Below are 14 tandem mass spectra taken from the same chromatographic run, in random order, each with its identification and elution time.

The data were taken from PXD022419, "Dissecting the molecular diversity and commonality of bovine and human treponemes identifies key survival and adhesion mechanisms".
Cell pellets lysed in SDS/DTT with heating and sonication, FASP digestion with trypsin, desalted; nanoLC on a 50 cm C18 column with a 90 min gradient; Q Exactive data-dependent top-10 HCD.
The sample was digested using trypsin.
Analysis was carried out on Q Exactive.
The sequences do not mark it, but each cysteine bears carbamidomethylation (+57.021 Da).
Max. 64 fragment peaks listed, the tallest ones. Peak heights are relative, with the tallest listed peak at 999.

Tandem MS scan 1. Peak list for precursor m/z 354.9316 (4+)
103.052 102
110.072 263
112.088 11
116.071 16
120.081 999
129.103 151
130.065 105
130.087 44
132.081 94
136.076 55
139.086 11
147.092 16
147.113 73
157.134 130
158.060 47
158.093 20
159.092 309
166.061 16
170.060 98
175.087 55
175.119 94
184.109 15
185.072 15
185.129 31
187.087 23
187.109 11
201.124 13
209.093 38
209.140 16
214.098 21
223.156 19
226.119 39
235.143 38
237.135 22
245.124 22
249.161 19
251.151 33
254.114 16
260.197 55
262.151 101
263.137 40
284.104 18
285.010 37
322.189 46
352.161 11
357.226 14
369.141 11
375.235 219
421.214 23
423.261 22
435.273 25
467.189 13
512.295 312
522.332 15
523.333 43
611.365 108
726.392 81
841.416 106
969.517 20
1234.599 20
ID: FWNKDDVHLSR (near certain, 99%)
Peaks accounted for: 175.119 is y1 | 262.151 is y2 | 375.235 is y3 | 512.295 is y4 | 611.365 is y5 | 726.392 is y6 | 841.416 is y7 | 421.214 is y7^2 | 969.517 is y8 | 158.093 is y1-NH3 | 245.124 is y2-NH3 | 357.226 is y3-H2O | 201.124 is int. LS | 209.140 is int. VH-CO | 223.156 is int. HL-CO | 237.135 is int. VH | 251.151 is int. HL | 352.161 is int. DVH | 467.189 is int. DDVH | 110.072 is imm H | 112.088 is imm R-NH3 | 120.081 is imm F | 159.092 is imm W
Elution time: 36.3 minutes

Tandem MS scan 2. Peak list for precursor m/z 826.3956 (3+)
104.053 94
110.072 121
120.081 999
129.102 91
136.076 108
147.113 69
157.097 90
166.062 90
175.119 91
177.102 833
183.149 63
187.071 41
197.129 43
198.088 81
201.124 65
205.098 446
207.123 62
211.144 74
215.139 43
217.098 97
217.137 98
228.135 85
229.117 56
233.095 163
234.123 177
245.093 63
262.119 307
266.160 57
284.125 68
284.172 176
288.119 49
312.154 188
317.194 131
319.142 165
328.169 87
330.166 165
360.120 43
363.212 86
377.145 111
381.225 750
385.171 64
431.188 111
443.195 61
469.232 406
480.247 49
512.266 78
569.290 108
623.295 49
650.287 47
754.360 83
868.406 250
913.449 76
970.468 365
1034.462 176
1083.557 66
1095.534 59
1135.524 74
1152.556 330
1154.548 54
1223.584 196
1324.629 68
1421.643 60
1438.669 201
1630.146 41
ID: GFNFDLTMINTAGNINNQMPHK (near certain, 99%)
Peaks accounted for: 147.113 is y1 | 284.172 is y2 | 381.225 is y3 | 512.266 is y4 | 754.360 is y6 | 868.406 is y7 | 1095.534 is y9 | 1152.556 is y10 | 1223.584 is y11 | 1324.629 is y12 | 1438.669 is y13 | 205.098 is b2 | 319.142 is b3 | 129.102 is y1-H2O | 266.160 is y2-H2O | 363.212 is y3-H2O | 623.295 is y5-NH3 | 312.154 is y5-NH3^2 | 1421.643 is y13-NH3 | 1135.524 is b10-H2O | 177.102 is a2 | 197.129 is int. LT-H2O | 201.124 is int. DL-CO | 215.139 is int. LT | 228.135 is int. IN | 229.117 is int. DL | 233.095 is int. TM | 234.123 is int. FN-CO | 262.119 is int. FN | 330.166 is int. DLT | 377.145 is int. NFD | 104.053 is imm M | 110.072 is imm H | 120.081 is imm F
Elution time: 64.9 minutes

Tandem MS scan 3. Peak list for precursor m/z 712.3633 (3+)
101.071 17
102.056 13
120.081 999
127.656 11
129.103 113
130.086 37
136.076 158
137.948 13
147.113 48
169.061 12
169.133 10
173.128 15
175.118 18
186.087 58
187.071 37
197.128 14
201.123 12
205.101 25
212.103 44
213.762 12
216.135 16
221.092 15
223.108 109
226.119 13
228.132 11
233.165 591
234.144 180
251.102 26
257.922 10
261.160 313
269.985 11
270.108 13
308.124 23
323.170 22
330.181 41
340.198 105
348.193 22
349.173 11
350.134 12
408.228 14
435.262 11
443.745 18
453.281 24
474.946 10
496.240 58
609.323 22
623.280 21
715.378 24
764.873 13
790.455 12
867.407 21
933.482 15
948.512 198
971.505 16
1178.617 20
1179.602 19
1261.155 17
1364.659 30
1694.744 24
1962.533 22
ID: FLFLSYGETEPNKIFDSK (near certain, 99%)
Peaks accounted for: 147.113 is y1 | 234.144 is y2 | 349.173 is y3 | 496.240 is y4 | 609.323 is y5 | 948.512 is y8 | 1364.659 is y12 | 261.160 is b2 | 408.228 is b3 | 129.103 is y1-H2O | 130.086 is y1-NH3 | 216.135 is y2-H2O | 233.165 is a2 | 169.061 is int. GE-H2O | 173.128 is int. LS-CO | 187.071 is int. GE | 201.123 is int. LS | 212.103 is int. PN | 221.092 is int. YG | 223.108 is int. SY-CO | 251.102 is int. SY | 308.124 is int. SYG | 330.181 is int. FLS-H2O | 340.198 is int. PNK | 348.193 is int. FLS | 350.134 is int. YGE | 453.281 is int. PNKI | 715.378 is int. PNKIFD | 102.056 is imm E | 120.081 is imm F | 136.076 is imm Y
Elution time: 66.2 minutes

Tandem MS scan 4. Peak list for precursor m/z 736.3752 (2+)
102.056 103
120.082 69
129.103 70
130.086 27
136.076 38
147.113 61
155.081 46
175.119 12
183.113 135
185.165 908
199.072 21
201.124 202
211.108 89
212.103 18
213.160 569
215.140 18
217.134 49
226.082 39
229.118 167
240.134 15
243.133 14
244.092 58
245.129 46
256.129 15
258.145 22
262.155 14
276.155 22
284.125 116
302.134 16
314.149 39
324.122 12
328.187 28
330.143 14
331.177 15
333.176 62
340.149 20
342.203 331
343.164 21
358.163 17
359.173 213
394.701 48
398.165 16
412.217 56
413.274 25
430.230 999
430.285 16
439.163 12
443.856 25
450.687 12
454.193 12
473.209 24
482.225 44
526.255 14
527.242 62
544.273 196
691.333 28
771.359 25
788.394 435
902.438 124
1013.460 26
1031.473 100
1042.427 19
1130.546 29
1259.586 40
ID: LVEVENPFNPGEK (near certain, 99%)
Peaks accounted for: 147.113 is y1 | 276.155 is y2 | 333.176 is y3 | 430.230 is y4 | 544.273 is y5 | 788.394 is y7 | 394.701 is y7^2 | 902.438 is y8 | 1031.473 is y9 | 1130.546 is y10 | 1259.586 is y11 | 213.160 is b2 | 342.203 is b3 | 129.103 is y1-H2O | 130.086 is y1-NH3 | 258.145 is y2-H2O | 412.217 is y4-H2O | 527.242 is y5-NH3 | 1013.460 is y9-H2O | 185.165 is a2 | 155.081 is int. PG | 201.124 is int. VE-CO | 211.108 is int. VE-H2O | 212.103 is int. NP | 217.134 is int. PF-CO | 226.082 is int. EN-H2O | 229.118 is int. VE | 244.092 is int. EN | 245.129 is int. PF | 284.125 is int. PGE | 328.187 is int. VEV | 340.149 is int. EVE-H2O | 343.164 is int. VEN | 358.163 is int. EVE | 359.173 is int. NPF | 398.165 is int. NPGE | 102.056 is imm E | 120.082 is imm F
Elution time: 52.4 minutes

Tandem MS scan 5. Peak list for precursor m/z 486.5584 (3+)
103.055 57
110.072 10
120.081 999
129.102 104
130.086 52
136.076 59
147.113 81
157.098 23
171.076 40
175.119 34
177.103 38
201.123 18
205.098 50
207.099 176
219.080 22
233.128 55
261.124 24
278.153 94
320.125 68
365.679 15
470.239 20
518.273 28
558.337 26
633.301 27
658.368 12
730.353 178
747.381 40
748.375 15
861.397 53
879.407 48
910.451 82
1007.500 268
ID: FGDMPYTRPDMK (near certain, 99%)
Peaks accounted for: 147.113 is y1 | 278.153 is y2 | 747.381 is y6 | 910.451 is y7 | 1007.500 is y8 | 205.098 is b2 | 320.125 is b3 | 129.102 is y1-H2O | 130.086 is y1-NH3 | 261.124 is y2-NH3 | 730.353 is y6-NH3 | 365.679 is y6-NH3^2 | 177.103 is a2 | 470.239 is int. TRPD | 518.273 is int. PYTR | 120.081 is imm F | 136.076 is imm Y
Elution time: 40.7 minutes

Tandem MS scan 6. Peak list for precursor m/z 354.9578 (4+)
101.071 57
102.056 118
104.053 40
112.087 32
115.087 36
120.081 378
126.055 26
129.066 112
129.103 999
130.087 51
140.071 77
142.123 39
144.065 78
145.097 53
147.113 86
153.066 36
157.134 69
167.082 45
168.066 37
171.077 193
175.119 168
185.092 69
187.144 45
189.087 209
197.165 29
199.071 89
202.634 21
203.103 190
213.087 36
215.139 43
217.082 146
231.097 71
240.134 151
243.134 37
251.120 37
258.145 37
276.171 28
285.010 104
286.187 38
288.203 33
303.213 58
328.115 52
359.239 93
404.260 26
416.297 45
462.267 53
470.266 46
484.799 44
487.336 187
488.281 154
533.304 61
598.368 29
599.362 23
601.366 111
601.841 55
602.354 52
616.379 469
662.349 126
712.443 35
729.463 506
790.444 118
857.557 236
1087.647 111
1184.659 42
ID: ITDTEKIEALRK (near certain, 99%)
Peaks accounted for: 147.113 is y1 | 303.213 is y2 | 416.297 is y3 | 487.336 is y4 | 616.379 is y5 | 729.463 is y6 | 857.557 is y7 | 1087.647 is y9 | 601.841 is y10^2 | 215.139 is b2 | 129.103 is y1-H2O | 130.087 is y1-NH3 | 286.187 is y2-NH3 | 598.368 is y5-H2O | 484.799 is y8-H2O^2 | 1184.659 is y10-H2O | 187.144 is a2 | 102.056 is imm E | 112.087 is imm R-NH3
Likely co-fragmented peptide: LTEMFKEETKR [z=4] - 175.119 is y1 | 404.260 is y3 | 533.304 is y4 | 662.349 is y5 | 790.444 is y6
Elution time: 28.7 minutes

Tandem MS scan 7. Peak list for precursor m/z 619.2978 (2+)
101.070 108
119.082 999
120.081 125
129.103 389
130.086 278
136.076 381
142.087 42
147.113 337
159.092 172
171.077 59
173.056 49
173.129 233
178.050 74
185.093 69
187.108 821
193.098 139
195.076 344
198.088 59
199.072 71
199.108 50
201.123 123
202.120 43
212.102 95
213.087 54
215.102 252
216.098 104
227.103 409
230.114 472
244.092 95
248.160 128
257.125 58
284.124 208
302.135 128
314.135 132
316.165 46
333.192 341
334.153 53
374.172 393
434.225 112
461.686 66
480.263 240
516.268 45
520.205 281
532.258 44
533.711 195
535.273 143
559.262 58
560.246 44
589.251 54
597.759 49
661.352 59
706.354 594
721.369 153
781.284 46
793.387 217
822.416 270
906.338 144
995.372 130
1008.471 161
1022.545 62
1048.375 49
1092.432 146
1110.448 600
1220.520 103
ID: TQNTSPEFWK (near certain, 99%)
Peaks accounted for: 147.113 is y1 | 333.192 is y2 | 480.263 is y3 | 706.354 is y5 | 793.387 is y6 | 1008.471 is y8 | 230.114 is b2 | 129.103 is y1-H2O | 130.086 is y1-NH3 | 212.102 is b2-H2O | 213.087 is b2-NH3 | 202.120 is a2 | 316.165 is a3 | 314.135 is int. SPE | 374.172 is int. PEF | 560.246 is int. PEFW | 101.070 is imm Q | 120.081 is imm F | 159.092 is imm W
Likely co-fragmented peptide: DVSITSVTGETK [z=2] - 215.102 is b2 | 248.160 is y2 | 302.135 is b3 | 434.225 is y4 | 516.268 is b5 | 535.273 is y5 | 721.369 is y7 | 822.416 is y8
Elution time: 42.7 minutes

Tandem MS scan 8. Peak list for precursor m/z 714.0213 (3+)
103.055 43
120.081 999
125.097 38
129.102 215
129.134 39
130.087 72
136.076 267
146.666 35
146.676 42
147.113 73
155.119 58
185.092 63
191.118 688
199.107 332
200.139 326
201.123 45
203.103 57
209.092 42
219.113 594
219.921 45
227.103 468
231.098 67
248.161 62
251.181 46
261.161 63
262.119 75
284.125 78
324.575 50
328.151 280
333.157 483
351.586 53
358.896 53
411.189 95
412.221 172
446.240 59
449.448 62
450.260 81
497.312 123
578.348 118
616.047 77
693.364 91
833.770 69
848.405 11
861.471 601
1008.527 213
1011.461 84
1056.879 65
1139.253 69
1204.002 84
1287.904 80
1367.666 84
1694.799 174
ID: AFNIPETTEEFPADKTTTK (near certain, 99%)
Peaks accounted for: 147.113 is y1 | 248.161 is y2 | 450.260 is y4 | 578.348 is y5 | 861.471 is y8 | 1008.527 is y9 | 1367.666 is y12 | 1694.799 is y15 | 219.113 is b2 | 333.157 is b3 | 446.240 is b4 | 129.102 is y1-H2O | 130.087 is y1-NH3 | 191.118 is a2 | 185.092 is int. TT-H2O | 199.107 is int. PE-CO | 203.103 is int. TT | 209.092 is int. PE-H2O | 227.103 is int. PE | 231.098 is int. ET | 262.119 is int. FN | 284.125 is int. PAD | 328.151 is int. PET | 412.221 is int. PADK | 120.081 is imm F
Elution time: 48.4 minutes

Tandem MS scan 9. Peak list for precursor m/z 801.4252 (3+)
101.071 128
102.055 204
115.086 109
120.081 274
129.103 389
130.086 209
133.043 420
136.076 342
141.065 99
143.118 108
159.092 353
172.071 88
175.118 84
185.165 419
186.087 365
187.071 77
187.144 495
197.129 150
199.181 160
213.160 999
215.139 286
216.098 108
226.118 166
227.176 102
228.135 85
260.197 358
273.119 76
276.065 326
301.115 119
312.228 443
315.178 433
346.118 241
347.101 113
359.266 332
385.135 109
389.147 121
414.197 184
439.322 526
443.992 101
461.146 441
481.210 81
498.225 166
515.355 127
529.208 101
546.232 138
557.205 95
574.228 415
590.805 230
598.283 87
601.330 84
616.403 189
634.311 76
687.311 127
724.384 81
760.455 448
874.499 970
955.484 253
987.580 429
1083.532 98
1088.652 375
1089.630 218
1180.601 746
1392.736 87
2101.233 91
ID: NACDILTNGEIITLNGSTGVVLK (near certain, 99%)
Peaks accounted for: 260.197 is y2 | 359.266 is y3 | 515.355 is y5 | 616.403 is y6 | 760.455 is y8 | 874.499 is y9 | 987.580 is y10 | 186.087 is b2 | 346.118 is b3 | 461.146 is b4 | 574.228 is b5 | 687.311 is b6 | 129.103 is y1-H2O | 130.086 is y1-NH3 | 557.205 is b5-NH3 | 546.232 is a5 | 273.119 is int. TNG | 301.115 is int. NGE | 312.228 is int. VVL | 347.101 is int. ACD | 389.147 is int. CDI | 414.197 is int. NGEI | 102.055 is imm E | 133.043 is imm C(cam)
Elution time: 69.3 minutes

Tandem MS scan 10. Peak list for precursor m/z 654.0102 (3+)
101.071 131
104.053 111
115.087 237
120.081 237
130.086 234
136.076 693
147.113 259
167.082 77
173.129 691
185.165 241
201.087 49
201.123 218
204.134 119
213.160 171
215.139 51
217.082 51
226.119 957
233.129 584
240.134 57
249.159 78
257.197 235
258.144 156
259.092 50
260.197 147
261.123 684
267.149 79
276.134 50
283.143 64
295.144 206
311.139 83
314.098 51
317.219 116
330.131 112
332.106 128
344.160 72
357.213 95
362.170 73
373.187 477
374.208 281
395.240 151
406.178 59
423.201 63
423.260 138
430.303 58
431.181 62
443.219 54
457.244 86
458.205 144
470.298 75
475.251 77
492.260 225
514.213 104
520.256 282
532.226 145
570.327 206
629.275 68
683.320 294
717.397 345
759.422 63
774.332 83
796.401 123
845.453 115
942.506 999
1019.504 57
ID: TVDDTPYLIPQFFYIK (near certain, 99%)
Peaks accounted for: 147.113 is y1 | 260.197 is y2 | 423.260 is y3 | 570.327 is y4 | 717.397 is y5 | 845.453 is y6 | 942.506 is y7 | 201.123 is b2 | 431.181 is b4 | 532.226 is b5 | 629.275 is b6 | 130.086 is y1-NH3 | 514.213 is b5-H2O | 774.332 is b7-H2O | 173.129 is a2 | 314.098 is int. DDT-H2O | 330.131 is int. VDD | 332.106 is int. DDT | 344.160 is int. TPY-H2O | 362.170 is int. TPY | 373.187 is int. PQF | 374.208 is int. PYL | 423.201 is int. QFF | 458.205 is int. FFY | 475.251 is int. TPYL | 520.256 is int. PQFF | 683.320 is int. PQFFY | 796.401 is int. PQFFYI | 101.071 is imm Q | 120.081 is imm F | 136.076 is imm Y
Likely co-fragmented peptide: VILSGLVPYMEAEEILGK [z=3] - 204.134 is y2 | 213.160 is b2 | 317.219 is y3 | 430.303 is y4 | 470.298 is b5 | 759.422 is y7 | 1019.504 is y9
Elution time: 80.4 minutes

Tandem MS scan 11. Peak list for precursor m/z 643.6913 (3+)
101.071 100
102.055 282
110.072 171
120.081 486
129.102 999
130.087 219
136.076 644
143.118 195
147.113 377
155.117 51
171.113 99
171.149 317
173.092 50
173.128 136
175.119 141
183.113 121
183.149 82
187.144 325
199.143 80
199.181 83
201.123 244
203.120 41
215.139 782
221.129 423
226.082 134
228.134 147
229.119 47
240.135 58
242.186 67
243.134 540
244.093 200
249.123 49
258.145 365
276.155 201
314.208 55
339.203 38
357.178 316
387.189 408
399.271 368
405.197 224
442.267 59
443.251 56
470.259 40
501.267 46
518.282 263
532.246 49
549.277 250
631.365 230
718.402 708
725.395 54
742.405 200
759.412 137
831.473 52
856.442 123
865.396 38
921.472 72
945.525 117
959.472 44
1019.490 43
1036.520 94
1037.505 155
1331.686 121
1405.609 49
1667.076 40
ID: IENLKSGIENLSLIEEK (near certain, 99%)
Peaks accounted for: 147.113 is y1 | 276.155 is y2 | 405.197 is y3 | 518.282 is y4 | 631.365 is y5 | 718.402 is y6 | 831.473 is y7 | 945.525 is y8 | 1331.686 is y12 | 243.134 is b2 | 357.178 is b3 | 470.259 is b4 | 742.405 is b7 | 129.102 is y1-H2O | 130.087 is y1-NH3 | 258.145 is y2-H2O | 387.189 is y3-H2O | 725.395 is b7-NH3 | 215.139 is a2 | 442.267 is a4 | 143.118 is int. GI-CO | 171.113 is int. GI | 173.128 is int. LS-CO | 183.113 is int. LS-H2O | 201.123 is int. LS | 226.082 is int. EN-H2O | 228.134 is int. NL | 242.186 is int. LK | 244.093 is int. EN | 314.208 is int. LSL | 443.251 is int. SLIE | 102.055 is imm E
Elution time: 55.2 minutes

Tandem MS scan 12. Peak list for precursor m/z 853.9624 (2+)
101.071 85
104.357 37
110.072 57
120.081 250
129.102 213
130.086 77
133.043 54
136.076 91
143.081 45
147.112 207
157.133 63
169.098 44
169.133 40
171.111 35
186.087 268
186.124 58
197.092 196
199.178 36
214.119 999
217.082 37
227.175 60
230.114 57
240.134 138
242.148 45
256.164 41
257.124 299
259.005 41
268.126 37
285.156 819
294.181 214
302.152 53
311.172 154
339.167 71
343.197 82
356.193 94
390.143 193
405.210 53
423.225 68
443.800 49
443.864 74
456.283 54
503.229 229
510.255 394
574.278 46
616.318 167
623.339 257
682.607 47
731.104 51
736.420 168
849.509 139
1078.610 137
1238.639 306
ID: VNAALCTQILISEFK (near certain, 99%)
Peaks accounted for: 147.112 is y1 | 294.181 is y2 | 423.225 is y3 | 510.255 is y4 | 623.339 is y5 | 736.420 is y6 | 849.509 is y7 | 1078.610 is y9 | 1238.639 is y10 | 214.119 is b2 | 285.156 is b3 | 356.193 is b4 | 129.102 is y1-H2O | 130.086 is y1-NH3 | 405.210 is y3-H2O | 197.092 is b2-NH3 | 268.126 is b3-NH3 | 339.167 is b4-NH3 | 186.124 is a2 | 143.081 is int. AA | 186.087 is int. NA | 199.178 is int. IL-CO | 217.082 is int. SE | 227.175 is int. IL | 230.114 is int. TQ | 242.148 is int. QI | 256.164 is int. AAL | 257.124 is int. NAA | 343.197 is int. TQI | 390.143 is int. CTQ | 456.283 is int. TQIL | 503.229 is int. LCTQ | 101.071 is imm Q | 120.081 is imm F | 133.043 is imm C(cam)
Elution time: 68.0 minutes

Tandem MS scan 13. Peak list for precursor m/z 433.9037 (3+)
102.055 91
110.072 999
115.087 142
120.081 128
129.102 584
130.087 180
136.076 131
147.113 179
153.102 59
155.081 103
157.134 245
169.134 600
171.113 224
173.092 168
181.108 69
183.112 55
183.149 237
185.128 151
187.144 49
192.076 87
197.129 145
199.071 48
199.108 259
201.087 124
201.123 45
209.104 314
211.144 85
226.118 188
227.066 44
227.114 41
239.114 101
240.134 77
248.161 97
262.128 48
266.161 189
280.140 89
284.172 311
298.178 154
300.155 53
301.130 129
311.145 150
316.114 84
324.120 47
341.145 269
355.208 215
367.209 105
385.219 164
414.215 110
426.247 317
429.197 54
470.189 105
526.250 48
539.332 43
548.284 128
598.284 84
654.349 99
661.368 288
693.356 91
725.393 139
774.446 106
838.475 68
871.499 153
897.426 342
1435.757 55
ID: IAEDPILYHTK (near certain, 99%)
Peaks accounted for: 147.113 is y1 | 248.161 is y2 | 385.219 is y3 | 548.284 is y4 | 661.368 is y5 | 774.446 is y6 | 871.499 is y7 | 185.128 is b2 | 429.197 is b4 | 526.250 is b5 | 129.102 is y1-H2O | 130.087 is y1-NH3 | 367.209 is y3-H2O | 157.134 is a2 | 316.114 is int. AED | 414.215 is int. LYH | 725.393 is int. PILYHT | 102.055 is imm E | 110.072 is imm H | 136.076 is imm Y
Elution time: 36.8 minutes

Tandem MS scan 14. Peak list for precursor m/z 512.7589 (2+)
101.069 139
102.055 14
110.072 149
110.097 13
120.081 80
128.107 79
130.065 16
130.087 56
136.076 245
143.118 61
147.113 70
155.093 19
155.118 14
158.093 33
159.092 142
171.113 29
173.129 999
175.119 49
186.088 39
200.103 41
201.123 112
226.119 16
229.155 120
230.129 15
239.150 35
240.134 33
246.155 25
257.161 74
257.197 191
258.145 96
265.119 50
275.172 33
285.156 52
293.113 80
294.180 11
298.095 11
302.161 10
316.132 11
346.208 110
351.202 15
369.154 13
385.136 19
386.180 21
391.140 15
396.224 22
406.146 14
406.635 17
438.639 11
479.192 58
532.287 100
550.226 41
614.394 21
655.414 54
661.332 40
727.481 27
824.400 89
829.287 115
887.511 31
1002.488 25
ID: TVYEWAQK (near certain, 99%)
Peaks accounted for: 147.113 is y1 | 275.172 is y2 | 346.208 is y3 | 532.287 is y4 | 661.332 is y5 | 824.400 is y6 | 201.123 is b2 | 130.087 is y1-NH3 | 257.161 is y2-H2O | 258.145 is y2-NH3 | 173.129 is a2 | 200.103 is int. AQ | 265.119 is int. YE-CO | 293.113 is int. YE | 316.132 is int. EW | 386.180 is int. WAQ | 479.192 is int. YEW | 550.226 is int. YEWA | 101.069 is imm Q | 102.055 is imm E | 136.076 is imm Y | 159.092 is imm W
Elution time: 37.8 minutes